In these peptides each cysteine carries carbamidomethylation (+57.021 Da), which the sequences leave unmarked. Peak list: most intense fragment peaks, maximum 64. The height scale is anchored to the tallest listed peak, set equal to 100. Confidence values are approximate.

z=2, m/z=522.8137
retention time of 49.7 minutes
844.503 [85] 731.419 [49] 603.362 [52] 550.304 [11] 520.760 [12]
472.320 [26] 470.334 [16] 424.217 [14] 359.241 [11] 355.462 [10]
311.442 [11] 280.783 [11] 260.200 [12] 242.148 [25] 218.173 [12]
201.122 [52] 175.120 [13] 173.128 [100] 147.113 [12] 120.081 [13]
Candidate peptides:
#1 TVIQMLALR | very high
Precursor mass error: -3.1 ppm
Cleavages seen: 6 of 8
Neutral mass: 1043.613 Da
Residues the ladder does not order: T1-V2, A7-L8
Interpreted peaks:
mz,ion
173.128,a2+
175.120,y1+
201.122,b2+
242.148,internal IQ
359.241,y3+
472.320,y4+
603.362,y5+
731.419,y6+
844.503,y7+

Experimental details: Sample source (organism): Caenorhabditis elegans. Sample details: material: embryos; treatment: heat stress (26 °C); extract: GFP-Trap immunoprecipitation. Enzymatic digestion was performed using trypsin. Acquisition: HCD on Orbitrap Exploris 480.